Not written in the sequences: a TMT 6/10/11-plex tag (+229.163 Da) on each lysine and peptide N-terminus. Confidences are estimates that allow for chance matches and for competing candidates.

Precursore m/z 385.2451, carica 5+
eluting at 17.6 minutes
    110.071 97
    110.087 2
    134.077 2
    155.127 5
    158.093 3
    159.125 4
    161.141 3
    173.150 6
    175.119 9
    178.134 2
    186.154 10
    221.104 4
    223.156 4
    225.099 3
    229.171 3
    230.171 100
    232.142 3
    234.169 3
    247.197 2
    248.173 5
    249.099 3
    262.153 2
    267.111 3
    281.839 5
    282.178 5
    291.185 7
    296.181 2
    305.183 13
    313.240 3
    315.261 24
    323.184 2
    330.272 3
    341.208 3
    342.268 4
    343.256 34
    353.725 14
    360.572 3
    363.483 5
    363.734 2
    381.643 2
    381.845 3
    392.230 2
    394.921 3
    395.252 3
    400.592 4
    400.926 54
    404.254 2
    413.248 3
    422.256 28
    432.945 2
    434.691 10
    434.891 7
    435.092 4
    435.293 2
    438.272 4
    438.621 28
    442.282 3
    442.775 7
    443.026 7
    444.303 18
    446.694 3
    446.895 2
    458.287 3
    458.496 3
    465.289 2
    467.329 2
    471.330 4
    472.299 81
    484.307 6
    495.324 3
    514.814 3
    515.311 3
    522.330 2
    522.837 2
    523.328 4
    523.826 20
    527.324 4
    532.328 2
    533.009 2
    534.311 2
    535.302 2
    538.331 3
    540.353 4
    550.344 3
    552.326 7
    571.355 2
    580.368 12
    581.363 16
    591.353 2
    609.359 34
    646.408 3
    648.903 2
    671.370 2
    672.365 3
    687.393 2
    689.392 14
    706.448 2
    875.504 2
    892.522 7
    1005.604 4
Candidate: IEHIKHSKSR (very strong)
Chemical formula: C77[13C]12H151N22[15N]3O21; Theoretical neutral mass: 1921.1830 Da; Mass error: +3.2 ppm; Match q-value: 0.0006; Order not fixed by the main ion series: S7-K8
Assigned peaks: 175.119 y1 +R; 262.153 y2 +S; 706.448 y4 +SK; 353.725 y4^2; 422.256 y5^2 +H; 281.839 y5^3; 400.926 y6^3 +K; 438.621 y7^3 +I; 484.307 y8^3 +H; 527.324 y9^3 +E; 343.256 b1 +I; 472.299 b2 +E; 609.359 b3 +H; 305.183 b3^2; 540.353 b5^2 +IK; 360.572 b5^3; 158.093 y1-NH3; 413.248 y5-H2O^2; 591.353 b3-H2O; 296.181 b3-H2O^2; 315.261 a1; 444.303 a2; 581.363 a3; 381.643 precursor-H2O^5; 225.099 internal-HS; 249.099 internal-EH-H2O; 267.111 internal-EH; 467.329 internal-KH-CO; 495.324 internal-KH; 532.328 internal-SKS; 110.071 Imm-H; 230.171 cleaved tag; 381.845 precursor-H2O^5 M+1

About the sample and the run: The study covers Homo sapiens and Rattus norvegicus. Digest: Arg-C. The spectra come from Orbitrap Fusion Lumos, and fragmentation was by HCD.